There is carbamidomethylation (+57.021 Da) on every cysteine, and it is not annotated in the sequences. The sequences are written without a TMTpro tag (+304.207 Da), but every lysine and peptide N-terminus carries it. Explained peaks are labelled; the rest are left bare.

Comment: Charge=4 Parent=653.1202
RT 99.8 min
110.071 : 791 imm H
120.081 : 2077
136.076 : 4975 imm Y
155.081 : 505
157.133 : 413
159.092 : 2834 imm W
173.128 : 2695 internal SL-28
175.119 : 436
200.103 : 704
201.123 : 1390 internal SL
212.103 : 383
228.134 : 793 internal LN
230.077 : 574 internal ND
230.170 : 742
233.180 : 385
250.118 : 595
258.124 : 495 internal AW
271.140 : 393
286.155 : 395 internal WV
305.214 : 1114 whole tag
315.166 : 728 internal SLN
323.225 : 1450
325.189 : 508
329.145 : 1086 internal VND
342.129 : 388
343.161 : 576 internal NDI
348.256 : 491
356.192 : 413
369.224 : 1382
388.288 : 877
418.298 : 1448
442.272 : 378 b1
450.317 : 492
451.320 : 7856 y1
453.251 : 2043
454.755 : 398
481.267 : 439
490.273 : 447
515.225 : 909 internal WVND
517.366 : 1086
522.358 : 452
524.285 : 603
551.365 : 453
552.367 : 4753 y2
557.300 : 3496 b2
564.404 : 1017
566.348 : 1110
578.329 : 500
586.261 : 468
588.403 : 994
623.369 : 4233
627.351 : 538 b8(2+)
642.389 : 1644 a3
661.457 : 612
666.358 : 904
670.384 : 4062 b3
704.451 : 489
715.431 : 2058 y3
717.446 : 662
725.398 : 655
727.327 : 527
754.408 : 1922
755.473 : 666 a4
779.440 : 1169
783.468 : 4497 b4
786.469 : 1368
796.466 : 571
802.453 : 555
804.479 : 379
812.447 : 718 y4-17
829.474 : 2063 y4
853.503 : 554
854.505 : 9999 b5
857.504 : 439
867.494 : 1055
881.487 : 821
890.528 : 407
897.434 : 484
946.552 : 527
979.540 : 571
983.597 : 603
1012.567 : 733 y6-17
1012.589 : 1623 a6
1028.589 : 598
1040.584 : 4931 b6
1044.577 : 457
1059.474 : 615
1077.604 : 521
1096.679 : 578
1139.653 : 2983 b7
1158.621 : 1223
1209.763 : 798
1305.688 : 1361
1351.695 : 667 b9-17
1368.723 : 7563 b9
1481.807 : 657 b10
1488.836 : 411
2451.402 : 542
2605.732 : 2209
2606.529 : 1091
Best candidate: HDIIAWVNDIVSLNYTK (very high, 99%)
Formula: C108[13C]14H191N25[15N]4O33; Precursor mass error: +0.3 ppm; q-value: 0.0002; Neutral mass: 2608.452 Da; Residues whose order the peaks leave open: V11-L13

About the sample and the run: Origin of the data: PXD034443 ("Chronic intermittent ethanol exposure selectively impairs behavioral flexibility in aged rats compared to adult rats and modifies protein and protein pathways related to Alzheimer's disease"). The sample analysed here came from Rattus norvegicus. The sample: material: hippocampus; time: young adult (8 weeks old at start); tmt mix: ethanol gavage and water gavage rats; fraction: 24. Protease for the digest: trypsin. Mass spectrometer used: Q Exactive HF.